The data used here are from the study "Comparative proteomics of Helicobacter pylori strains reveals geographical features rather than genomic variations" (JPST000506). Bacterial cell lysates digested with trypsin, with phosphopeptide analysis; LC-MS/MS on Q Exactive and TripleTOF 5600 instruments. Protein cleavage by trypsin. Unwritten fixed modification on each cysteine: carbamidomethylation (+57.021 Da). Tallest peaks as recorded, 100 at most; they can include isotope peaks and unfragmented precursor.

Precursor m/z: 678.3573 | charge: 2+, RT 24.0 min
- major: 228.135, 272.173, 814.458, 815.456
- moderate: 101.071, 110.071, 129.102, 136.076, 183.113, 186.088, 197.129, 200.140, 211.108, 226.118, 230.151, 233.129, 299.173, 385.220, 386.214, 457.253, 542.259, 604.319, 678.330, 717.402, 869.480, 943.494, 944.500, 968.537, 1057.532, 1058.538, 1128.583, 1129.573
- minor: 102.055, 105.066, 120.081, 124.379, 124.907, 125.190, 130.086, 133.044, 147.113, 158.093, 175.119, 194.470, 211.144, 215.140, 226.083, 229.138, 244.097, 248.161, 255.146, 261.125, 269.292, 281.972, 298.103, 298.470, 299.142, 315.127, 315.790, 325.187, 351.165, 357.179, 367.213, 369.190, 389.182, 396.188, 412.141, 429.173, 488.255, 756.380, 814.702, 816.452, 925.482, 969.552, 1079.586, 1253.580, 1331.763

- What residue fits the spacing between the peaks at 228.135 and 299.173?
  The interval measures 71.038 and matches alanine (A), residue mass 71.037.

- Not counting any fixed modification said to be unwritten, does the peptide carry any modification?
  None to report.

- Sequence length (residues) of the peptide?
  Residue count: 12.

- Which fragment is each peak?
  y1 = 175.12; y2 = 272.17; y3 = 386.21; y4 = 457.25; y5 = 604.32; y6 = 717.40; y7 = 814.46; y8 = 943.49; y9 = 1057.53; y10 = 1128.58; b2 = 228.14; b3 = 299.17; b5 = 542.26; y1-NH3 = 158.09; y2-NH3 = 255.15; y3-NH3 = 369.19; y8-H2O = 925.48; b2-NH3 = 211.11; b4-NH3 = 396.19; a2 = 200.14; int NA = 186.09; int PL = 211.14; int NE-H2O = 226.08; int NE = 244.10; int ANE = 315.13; int NANE = 429.17; imm E = 102.06; imm F = 120.08; b2 isotope = 229.14; y7 isotope = 815.46; y7 2nd isotope = 816.45; y8 isotope = 944.50; y9 isotope = 1058.54; y10 isotope = 1129.57

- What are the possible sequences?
  LNANEPLFANPR
Confidence: near certain
Also possible: none in contention

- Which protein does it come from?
  DNA ligase (ligA, O25336, Helicobacter pylori), residues 183 to 194.

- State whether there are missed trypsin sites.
  None present.

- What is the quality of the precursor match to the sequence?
  The calculated m/z equals 678.3570; accordingly, the error equals +0.5 ppm.